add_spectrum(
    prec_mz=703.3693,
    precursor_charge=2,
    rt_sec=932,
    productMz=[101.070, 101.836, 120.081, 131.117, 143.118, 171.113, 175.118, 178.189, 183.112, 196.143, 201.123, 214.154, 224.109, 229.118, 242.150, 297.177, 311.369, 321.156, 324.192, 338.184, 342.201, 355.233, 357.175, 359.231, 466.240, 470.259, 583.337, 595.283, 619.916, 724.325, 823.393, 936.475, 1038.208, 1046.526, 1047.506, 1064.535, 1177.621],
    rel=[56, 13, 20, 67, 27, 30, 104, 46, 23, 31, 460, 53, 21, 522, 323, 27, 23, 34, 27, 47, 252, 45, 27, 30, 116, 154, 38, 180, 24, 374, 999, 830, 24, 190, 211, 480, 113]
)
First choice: DLLQIVEEQYR
Probability correct: 99%
Modifications: none
Formula: C62H100N16O21
Calculated mass: 1404.7249 Da
Mass error: -0.6 ppm
Explained intensity: 92%
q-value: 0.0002
Observed mass: 1404.724 Da
Residues the ladder does not order: D1-L2
Assigned peaks: y1 = 175.12, y2 = 338.18, y3 = 466.24, y4 = 595.28, y5 = 724.33, y6 = 823.39, y7 = 936.48, y8 = 1064.54, y9 = 1177.62, b2 = 229.12, b3 = 342.20, b4 = 470.26, y2-NH3 = 321.16, y8-H2O = 1046.53, y8-NH3 = 1047.51, b3-H2O = 324.19, a2 = 201.12, internal-LQ-CO = 214.15, internal-LQ = 242.15, internal-LLQ = 355.23, Q immonium = 101.07

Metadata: Proteolytic enzyme: trypsin. These spectra were measured on Orbitrap Fusion Lumos.